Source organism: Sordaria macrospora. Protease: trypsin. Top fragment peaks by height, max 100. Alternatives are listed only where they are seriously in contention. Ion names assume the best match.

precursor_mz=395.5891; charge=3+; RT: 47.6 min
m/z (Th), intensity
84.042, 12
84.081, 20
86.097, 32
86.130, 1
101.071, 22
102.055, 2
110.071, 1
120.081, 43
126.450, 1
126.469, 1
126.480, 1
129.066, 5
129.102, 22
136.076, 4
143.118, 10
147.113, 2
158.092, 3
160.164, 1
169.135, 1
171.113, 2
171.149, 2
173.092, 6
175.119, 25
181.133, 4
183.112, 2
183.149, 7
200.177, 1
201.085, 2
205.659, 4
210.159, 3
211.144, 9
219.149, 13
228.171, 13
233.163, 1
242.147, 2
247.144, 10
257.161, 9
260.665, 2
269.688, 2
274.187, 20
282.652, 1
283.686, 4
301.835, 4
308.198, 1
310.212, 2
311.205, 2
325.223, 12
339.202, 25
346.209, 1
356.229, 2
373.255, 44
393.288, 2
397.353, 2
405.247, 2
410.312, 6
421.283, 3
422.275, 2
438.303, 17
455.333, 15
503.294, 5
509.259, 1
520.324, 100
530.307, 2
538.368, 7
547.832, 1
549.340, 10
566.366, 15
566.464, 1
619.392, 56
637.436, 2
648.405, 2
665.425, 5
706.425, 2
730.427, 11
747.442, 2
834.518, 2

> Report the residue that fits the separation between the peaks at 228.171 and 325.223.
Here the gap is 97.052, a match for proline (P) with its residue mass of 97.053.

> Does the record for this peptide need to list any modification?
The answer is no.

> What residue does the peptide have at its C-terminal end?
R, that is, arginine.

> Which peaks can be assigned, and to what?
84.08 -> K-NH3 immonium; 86.10 -> L/I immonium; 101.07 -> Q immonium; 120.08 -> F immonium; 158.09 -> y1-NH3; 175.12 -> y1; 200.18 -> a2; 210.16 -> b2-H2O; 211.14 -> b2-NH3; 219.15 -> internal-VF-CO; 228.17 -> b2; 242.15 -> internal-LQ; 247.14 -> internal-VF; 257.16 -> y2-NH3; 260.67 -> y4++; 274.19 -> y2; 283.69 -> b5++; 308.20 -> b3-NH3; 310.21 -> internal-VPL; 325.22 -> b3; 339.20 -> internal-PLQ; 356.23 -> y3-NH3; 373.26 -> y3; 410.31 -> a4; 421.28 -> b4-NH3; 438.30 -> b4; 503.29 -> y4-NH3; 520.32 -> y4; 538.37 -> a5; 549.34 -> b5-NH3; 566.37 -> b5; 619.39 -> y5; 648.41 -> b6-NH3; 730.43 -> y6-NH3

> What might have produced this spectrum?
KVPLQVFVVR, 0.99